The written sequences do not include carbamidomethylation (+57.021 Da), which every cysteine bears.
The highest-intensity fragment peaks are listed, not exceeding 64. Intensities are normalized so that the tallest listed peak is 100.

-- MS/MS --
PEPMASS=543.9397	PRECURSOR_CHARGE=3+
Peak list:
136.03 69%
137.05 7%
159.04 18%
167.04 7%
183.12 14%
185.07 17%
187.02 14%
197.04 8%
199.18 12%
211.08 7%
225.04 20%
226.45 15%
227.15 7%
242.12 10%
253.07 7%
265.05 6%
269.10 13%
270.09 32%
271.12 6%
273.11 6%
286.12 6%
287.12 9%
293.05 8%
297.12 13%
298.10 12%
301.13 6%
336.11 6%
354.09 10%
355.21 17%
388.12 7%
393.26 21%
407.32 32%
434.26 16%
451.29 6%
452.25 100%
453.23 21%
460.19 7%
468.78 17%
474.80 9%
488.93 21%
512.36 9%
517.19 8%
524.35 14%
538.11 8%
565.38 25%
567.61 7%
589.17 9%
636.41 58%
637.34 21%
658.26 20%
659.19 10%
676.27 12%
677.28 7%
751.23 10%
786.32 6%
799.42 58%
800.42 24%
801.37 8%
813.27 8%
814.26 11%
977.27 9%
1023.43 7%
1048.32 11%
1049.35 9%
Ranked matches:
#1 QWYESHYALPLGR[Label:13C(6)15N(4)]	99%
Mods: a heavy SILAC label on R13; Monoisotopic mass: 1628.7975 Da; Mass error: -0.1 ppm; Cleavages seen: 11 of 12; Observed mass: 1628.797 Da; Residues the ladder does not order: Y3-E4
Annotated peaks: 185.07 is y1 | 242.12 is y2 | 355.21 is y3 | 452.25 is y4 | 565.38 is y5 | 636.41 is y6 | 799.42 is y7 | 468.78 is y8 2+ | 1023.43 is y9 | 512.36 is y9 2+ | 658.26 is y11 2+ | 751.23 is y12 2+ | 167.04 is y1-H2O | 434.26 is y4-H2O | 297.12 is b2-H2O | 589.17 is b4-H2O | 676.27 is b5-H2O | 813.27 is b6-H2O | 814.26 is b6-NH3 | 407.32 is b6-H2O 2+ | 524.35 is b8-H2O 2+ | 287.12 is a2 | 538.11 is precursor-H2O 3+ | 136.03 is imm. Y | 159.04 is imm. W | 453.23 is y4 isotope | 637.34 is y6 isotope | 800.42 is y7 isotope

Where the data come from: organism=Homo sapiens. Mass spectrometer used: Orbitrap Fusion. MS2 resolution: low (0.5 m/z tolerance).